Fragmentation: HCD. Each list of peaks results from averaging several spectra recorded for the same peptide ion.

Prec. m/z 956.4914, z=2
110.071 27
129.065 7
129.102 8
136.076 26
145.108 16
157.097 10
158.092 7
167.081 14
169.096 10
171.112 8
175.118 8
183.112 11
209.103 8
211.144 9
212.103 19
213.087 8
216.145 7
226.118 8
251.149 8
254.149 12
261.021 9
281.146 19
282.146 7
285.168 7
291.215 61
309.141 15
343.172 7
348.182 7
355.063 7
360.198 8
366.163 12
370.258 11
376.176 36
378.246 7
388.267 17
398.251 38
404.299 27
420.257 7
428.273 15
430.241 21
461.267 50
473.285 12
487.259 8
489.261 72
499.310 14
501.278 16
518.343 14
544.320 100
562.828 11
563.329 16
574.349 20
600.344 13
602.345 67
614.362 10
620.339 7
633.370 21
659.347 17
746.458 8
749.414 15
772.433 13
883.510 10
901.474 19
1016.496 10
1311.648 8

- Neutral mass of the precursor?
  1910.968 Da = 2 × (m/z − 1.00728).

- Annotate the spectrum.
  175.118 y1 +R, 360.198 y4 +GGA, 473.285 y5 +I, 544.320 y6 +A, 659.347 y7 +D, 772.433 y8 +I, 901.474 y9 +E, 1016.496 y10 +D, 216.145 b1 +(+144.10)-A, 376.176 b2 +C(+57.02), 489.261 b3 +L, 602.345 b4 +I, 749.414 b5 +F, 158.092 y1-NH3, 285.168 y3-H2O, 343.172 y4-NH3, 348.182 a2, 461.267 a3, 574.349 a4, 129.065 internal GA, 171.112 internal IG, 145.108 tag ion

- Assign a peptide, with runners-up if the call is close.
  (+144.10)-AC(+57.02)LIFFDEIDAIGGAR
Certainty: very strong, 99%

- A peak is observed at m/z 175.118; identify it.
  The peak at m/z 175.118 belongs to y1, i.e. the last residue (R), charge 1+.

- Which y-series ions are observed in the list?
  y1, y4, y5, y6, y7, y8, y9 and y10.

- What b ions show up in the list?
  b1, b2, b3, b4 and b5.